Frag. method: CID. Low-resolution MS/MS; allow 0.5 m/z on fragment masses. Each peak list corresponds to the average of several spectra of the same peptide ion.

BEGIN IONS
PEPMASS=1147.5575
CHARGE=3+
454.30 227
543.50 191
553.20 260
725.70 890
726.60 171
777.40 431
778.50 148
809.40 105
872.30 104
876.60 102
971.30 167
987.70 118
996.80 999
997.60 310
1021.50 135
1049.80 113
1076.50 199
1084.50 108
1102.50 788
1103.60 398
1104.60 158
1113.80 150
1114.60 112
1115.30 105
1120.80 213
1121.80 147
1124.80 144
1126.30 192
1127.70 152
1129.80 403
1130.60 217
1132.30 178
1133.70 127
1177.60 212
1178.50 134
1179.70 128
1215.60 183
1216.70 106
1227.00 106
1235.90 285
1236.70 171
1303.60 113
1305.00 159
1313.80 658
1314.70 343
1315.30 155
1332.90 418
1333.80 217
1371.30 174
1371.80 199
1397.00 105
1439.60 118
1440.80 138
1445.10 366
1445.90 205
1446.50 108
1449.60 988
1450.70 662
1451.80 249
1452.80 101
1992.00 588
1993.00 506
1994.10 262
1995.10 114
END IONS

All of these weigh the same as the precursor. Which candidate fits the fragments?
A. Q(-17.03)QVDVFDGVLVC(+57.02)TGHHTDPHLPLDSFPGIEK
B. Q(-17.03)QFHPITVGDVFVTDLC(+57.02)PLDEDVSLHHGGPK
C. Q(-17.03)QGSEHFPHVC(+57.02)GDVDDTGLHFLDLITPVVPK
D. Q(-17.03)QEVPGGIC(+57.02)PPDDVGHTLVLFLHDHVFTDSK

Answer: A (Q(-17.03)QVDVFDGVLVC(+57.02)TGHHTDPHLPLDSFPGIEK).

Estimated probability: 0.99
Fragment matches:
  543.50 y(5)
  777.40 y(7)
  1102.50 y(10)
  1215.60 y(11)
  725.70 y(13)^2
  1049.80 y(19)^2
  1129.80 y(20)^2
  1235.90 y(22)^2
  1313.80 y(24)^2
  1371.30 y(25)^2
  1445.10 y(26)^2
  454.30 b(4)
  553.20 b(5)
  872.30 b(8)
  971.30 b(9)
  1084.50 b(10)
  1992.00 b(18)
  1113.80 b(20)^2
  1332.90 b(24)^2
  1440.80 b(26)-H2O^2
  996.80 b(18)^2 or y(27)^3
  1449.60 y(13) or b(26)^2
  778.50 y(7) isotope
  1103.60 y(10) isotope
  1216.70 y(11) isotope
  1993.00 b(18) isotope